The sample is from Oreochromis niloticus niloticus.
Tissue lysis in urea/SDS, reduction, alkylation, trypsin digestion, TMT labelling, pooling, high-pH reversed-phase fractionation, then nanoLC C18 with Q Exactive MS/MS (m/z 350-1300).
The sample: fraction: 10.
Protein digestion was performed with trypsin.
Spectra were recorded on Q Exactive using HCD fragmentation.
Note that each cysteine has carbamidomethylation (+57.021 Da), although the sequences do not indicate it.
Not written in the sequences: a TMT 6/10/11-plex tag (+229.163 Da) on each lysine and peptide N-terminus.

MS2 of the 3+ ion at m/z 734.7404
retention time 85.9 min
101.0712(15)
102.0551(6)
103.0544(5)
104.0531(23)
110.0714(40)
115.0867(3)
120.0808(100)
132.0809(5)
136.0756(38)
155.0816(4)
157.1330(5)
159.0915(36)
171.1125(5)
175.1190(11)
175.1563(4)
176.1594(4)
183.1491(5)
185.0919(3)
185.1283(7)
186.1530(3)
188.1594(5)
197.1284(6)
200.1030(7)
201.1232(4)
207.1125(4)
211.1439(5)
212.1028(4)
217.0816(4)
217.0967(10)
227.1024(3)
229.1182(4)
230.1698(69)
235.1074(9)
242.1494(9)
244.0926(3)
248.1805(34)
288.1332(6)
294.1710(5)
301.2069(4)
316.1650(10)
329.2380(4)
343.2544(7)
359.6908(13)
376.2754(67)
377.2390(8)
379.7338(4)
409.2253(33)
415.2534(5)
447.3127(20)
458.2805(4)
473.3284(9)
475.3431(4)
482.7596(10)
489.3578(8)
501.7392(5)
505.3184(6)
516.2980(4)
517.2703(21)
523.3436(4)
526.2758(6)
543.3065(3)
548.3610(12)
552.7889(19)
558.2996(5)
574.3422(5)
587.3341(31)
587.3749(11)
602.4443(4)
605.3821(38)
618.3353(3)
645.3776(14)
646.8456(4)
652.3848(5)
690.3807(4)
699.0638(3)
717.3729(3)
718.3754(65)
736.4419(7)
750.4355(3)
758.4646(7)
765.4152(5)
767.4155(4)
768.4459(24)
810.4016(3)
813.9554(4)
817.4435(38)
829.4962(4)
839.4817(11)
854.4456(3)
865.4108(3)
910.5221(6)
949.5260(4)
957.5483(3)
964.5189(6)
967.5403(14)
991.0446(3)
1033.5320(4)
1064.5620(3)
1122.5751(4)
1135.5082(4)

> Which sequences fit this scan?
#1 GASAAMVFSALGAAYGTAK (prob. 0.99)

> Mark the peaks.
104.0531,immonium M
120.0808,immonium F
136.0756,immonium Y
157.1330,internal AL-CO
171.1125,internal LG
185.1283,internal AL
200.1030,internal GAA
207.1125,internal FS-CO
217.0967,internal FS-H2O
230.1698,whole tag
235.1074,internal FS
242.1494,internal ALG
376.2754,y(1)
447.3127,y(2)
516.2980,b(4)
548.3610,y(3)
587.3341,b(5)
587.3749,y(4)-H2O
605.3821,y(4)
690.3807,a(6)
718.3754,b(6)
750.4355,y(5)-H2O
768.4459,y(5)
817.4435,b(7)
839.4817,y(6)
910.5221,y(7)
949.5260,y(8)-H2O
964.5189,b(8)
967.5403,y(8)
1033.5320,b(9)-H2O
1122.5751,b(10)

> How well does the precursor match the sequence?
Theory gives m/z 734.7379; the error is then +3.3 ppm.